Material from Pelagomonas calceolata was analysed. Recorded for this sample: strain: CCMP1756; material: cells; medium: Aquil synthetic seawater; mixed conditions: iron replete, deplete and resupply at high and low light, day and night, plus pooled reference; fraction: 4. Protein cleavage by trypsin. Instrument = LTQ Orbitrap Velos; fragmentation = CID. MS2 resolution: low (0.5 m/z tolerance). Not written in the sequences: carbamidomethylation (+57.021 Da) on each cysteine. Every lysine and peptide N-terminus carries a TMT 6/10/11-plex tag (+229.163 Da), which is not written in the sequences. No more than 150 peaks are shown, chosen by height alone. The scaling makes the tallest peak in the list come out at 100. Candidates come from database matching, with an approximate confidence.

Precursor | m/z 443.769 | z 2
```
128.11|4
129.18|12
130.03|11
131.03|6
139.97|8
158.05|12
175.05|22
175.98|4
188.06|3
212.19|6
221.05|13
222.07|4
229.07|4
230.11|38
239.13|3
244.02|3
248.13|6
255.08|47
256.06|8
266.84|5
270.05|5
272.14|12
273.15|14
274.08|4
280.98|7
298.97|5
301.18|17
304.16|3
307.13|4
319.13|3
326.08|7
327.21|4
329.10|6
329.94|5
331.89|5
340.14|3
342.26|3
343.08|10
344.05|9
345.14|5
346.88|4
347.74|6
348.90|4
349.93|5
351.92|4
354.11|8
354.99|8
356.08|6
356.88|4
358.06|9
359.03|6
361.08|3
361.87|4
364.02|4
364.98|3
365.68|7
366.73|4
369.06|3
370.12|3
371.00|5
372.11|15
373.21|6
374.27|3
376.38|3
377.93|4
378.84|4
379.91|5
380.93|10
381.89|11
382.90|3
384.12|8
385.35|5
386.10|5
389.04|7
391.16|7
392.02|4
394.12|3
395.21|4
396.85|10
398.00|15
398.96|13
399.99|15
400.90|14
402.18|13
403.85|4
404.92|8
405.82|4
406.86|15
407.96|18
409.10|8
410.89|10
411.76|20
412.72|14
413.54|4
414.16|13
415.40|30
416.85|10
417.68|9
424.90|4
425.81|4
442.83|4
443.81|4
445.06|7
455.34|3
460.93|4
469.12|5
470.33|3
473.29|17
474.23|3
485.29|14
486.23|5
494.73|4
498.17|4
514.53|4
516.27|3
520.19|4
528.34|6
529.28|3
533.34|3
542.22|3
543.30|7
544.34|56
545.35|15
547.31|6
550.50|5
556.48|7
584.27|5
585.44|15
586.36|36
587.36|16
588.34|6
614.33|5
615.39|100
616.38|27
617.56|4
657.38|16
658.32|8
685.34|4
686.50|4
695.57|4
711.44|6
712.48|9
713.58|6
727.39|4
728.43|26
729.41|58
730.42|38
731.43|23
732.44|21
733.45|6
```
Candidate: ATAAAPR 99%
Chemical formula: C35[13C]4H68N11[15N]O11
Observed mass: 885.523 Da
Order taken from the database: none
Assigned peaks: 615.39 = b(5), 544.34 = b(4), 586.36 = y(6), 616.38 = b(5) isotope, 175.05 = y(1), 473.29 = b(3), 301.18 = b(1), 587.36 = y(6) isotope, 545.35 = b(4) isotope, 485.29 = y(5), 273.15 = a(1), 414.16 = y(4), 402.18 = b(2), 158.05 = y(1)-NH3, 272.14 = y(2), 343.08 = y(3), 712.48 = b(6), 486.23 = y(5) isotope, 474.23 = b(3) isotope